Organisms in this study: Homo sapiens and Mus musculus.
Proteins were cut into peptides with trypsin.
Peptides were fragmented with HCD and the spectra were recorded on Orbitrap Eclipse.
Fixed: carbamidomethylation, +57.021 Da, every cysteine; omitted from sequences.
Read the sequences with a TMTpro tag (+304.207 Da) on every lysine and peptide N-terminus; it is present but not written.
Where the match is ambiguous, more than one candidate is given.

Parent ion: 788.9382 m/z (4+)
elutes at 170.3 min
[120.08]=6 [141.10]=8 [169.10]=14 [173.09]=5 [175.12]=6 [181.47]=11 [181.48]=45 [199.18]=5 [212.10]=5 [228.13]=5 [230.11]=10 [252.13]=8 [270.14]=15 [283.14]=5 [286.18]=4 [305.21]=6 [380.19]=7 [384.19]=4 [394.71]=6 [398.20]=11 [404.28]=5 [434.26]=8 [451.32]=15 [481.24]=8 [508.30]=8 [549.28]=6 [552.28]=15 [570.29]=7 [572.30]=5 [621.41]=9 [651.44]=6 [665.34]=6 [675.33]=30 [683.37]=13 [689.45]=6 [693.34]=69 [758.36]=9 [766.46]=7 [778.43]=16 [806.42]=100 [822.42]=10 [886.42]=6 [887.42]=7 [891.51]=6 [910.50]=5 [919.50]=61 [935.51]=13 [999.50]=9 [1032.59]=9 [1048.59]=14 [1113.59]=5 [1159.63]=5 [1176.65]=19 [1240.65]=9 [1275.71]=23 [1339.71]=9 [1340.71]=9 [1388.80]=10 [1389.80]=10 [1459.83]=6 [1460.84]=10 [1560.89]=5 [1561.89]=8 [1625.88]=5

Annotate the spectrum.
175.12: y1 | 572.30: y4 | 758.36: y6 | 886.42: y7 | 999.50: y8 | 1240.65: y10 | 1339.71: y11 | 434.26: b1 | 549.28: b2 | 693.34: b4 | 806.42: b5 | 919.50: b6 | 1032.59: b7 | 508.30: y4-CH4SO | 822.42: y7-CH4SO | 935.51: y8-CH4SO | 1048.59: y9-CH4SO | 1176.65: y10-CH4SO | 1275.71: y11-CH4SO | 1388.80: y12-CH4SO | 1459.83: y13-CH4SO | 1560.89: y14-CH4SO | 675.33: b4-H2O | 665.34: a4 | 778.43: a5 | 891.51: a6 | 141.10: internal PA-CO | 169.10: internal PA | 173.09: internal AT | 212.10: internal TQ-H2O | 228.13: internal VQ | 230.11: internal TQ | 252.13: internal PAT-H2O | 270.14: internal PAT | 286.18: internal TAI | 398.20: internal PATQ | 570.29: internal PATQTA | 305.21: tag ion | 1340.71: y11 M+1 | 1389.80: y12-CH4SO M+1 | 1460.84: y13-CH4SO M+1 | 1561.89: y14-CH4SO M+1

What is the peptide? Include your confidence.
EDGSIIIVPATQTAIVQLLQGEHM(+15.99)LR (prob. 0.99)

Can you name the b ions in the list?
b1, b2, b4, b5, b6 and b7.

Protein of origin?
WD repeat-containing protein 7 (Wdr7, Q920I9, Mus musculus), residues 426 to 451.

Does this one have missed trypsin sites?
None.